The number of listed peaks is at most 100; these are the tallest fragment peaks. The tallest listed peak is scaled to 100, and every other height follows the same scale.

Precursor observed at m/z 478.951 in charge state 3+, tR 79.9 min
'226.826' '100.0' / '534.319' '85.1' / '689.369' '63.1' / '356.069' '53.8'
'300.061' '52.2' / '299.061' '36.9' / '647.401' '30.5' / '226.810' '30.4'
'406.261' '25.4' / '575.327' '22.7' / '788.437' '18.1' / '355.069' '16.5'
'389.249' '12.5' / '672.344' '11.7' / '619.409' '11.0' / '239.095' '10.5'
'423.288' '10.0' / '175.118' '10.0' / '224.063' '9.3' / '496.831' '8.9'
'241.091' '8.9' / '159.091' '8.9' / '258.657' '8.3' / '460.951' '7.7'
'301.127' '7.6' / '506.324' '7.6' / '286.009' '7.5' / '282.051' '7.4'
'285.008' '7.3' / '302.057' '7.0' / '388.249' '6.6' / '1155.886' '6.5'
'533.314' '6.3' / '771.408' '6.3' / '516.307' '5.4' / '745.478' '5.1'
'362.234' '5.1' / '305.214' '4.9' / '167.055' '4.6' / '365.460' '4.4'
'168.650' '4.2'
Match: [TMTpro]-TQIVNWLTR
Posterior probability: 99%
Modifications: a TMTpro tag on the N-terminus
Molecular formula: C59[13C]7H108N16[15N]2O17
Monoisotopic mass: 1433.8315 Da
Matched intensity: 44%
Bonds covered: 7 of 8
Precursor neutral mass: 1433.831 Da
Order not fixed by the main ion series: L7-T8
Peak annotations: b2+ at 534.32; y5+ at 689.37; b3+ at 647.40; b1+ at 406.26; y4+ at 575.33; y6+ at 788.44; y3+ at 389.25; y5-NH3+ at 672.34; a3+ at 619.41; y1+ at 175.12; imm. W at 159.09; int(NW) at 301.13; a2+ at 506.32; y6-NH3+ at 771.41; b2-H2O+ at 516.31; intact tag at 305.21

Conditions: The digestion used trypsin. Instrument for these spectra: Orbitrap Fusion Lumos.